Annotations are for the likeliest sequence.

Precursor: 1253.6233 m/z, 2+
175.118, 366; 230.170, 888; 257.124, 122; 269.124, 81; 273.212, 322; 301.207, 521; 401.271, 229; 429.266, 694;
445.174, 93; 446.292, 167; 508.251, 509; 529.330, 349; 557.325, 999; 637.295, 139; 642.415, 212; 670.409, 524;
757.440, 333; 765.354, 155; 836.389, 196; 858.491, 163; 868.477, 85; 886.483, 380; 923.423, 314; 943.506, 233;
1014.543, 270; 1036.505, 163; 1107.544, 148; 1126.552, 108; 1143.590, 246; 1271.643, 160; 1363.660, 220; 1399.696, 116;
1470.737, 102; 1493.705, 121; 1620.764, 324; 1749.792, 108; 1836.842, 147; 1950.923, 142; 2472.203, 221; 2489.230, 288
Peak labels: 175.118: y1, 508.251: y4, 637.295: y5, 765.354: y6, 836.389: y7, 923.423: y8, 1036.505: y9, 1107.544: y10, 1363.660: y12, 1620.764: y15, 1749.792: y16, 1836.842: y17, 301.207: b1, 429.266: b2, 557.325: b3, 670.409: b4, 757.440: b5, 886.483: b6, 943.506: b7, 1014.543: b8, 1143.590: b9, 1271.643: b10, 1399.696: b11, 1470.737: b12, 868.477: b6-H2O, 1126.552: b9-NH3, 273.212: a1, 401.271: a2, 529.330: a3, 642.415: a4, 858.491: a6, 257.124: int(QQ), 230.170: cleaved tag
Likeliest peptide: [TMT6plex]-AQQLSEGAEQQALSAQEGFER - 99%
Elemental formula: C102[13C]4H169N30[15N]O39
Explained intensity: 90%
Cleavages seen: 18 of 20
Observed mass: 2505.232 Da
Residues whose order the peaks leave open: G18-E20

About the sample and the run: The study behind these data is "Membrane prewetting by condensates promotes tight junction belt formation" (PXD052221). In terms of species, the sample is from Canis lupus familiaris. The sample: strain: MDCK-II. The proteins had been digested by trypsin. Spectrometer: Orbitrap Fusion Lumos.